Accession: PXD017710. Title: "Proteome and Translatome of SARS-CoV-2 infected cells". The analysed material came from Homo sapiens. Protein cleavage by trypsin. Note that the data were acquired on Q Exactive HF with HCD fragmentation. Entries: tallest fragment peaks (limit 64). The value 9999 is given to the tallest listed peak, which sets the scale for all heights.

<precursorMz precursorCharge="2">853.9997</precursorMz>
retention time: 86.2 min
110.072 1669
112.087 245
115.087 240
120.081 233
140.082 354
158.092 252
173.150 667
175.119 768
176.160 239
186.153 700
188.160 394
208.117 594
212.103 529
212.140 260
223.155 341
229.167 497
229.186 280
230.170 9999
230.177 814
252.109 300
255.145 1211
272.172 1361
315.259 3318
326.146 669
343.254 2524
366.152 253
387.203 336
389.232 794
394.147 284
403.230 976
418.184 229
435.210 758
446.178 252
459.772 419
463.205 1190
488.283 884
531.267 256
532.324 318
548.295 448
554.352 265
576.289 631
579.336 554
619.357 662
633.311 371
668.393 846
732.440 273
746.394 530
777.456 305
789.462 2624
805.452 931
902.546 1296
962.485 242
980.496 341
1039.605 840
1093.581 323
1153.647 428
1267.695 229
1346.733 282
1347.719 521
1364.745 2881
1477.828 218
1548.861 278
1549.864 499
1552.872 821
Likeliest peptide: (+229.16)-LPNNHIGISFIPR - 0.99
Calculated monoisotopic mass: 1705.9831 Da
Precursor error: +1.0 ppm
Matched intensity: 76%
Bonds covered: 11 of 12
Residues the ladder does not order: F10-I11
Assigned peaks:
- 175.119: y1
- 272.172: y2
- 532.324: y4
- 619.357: y5
- 732.440: y6
- 789.462: y7
- 902.546: y8
- 1039.605: y9
- 1153.647: y10
- 1267.695: y11
- 1364.745: y12
- 343.254: b1
- 554.352: b3
- 668.393: b4
- 805.452: b5
- 459.772: b6++
- 488.283: b7++
- 158.092: y1-NH3
- 255.145: y2-NH3
- 1346.733: y12-H2O
- 1347.719: y12-NH3
- 579.336: b9-H2O++
- 315.259: a1
- 777.456: a5
- 212.103: internal-PN
- 252.109: internal-NH
- 326.146: internal-PNN
- 366.152: internal-NNH
- 463.205: internal-PNNH
- 576.289: internal-PNNHI
- 633.311: internal-PNNHIG
- 110.072: imm(H)
- 112.087: imm(R-NH3)
- 120.081: imm(F)
- 230.170: tag ion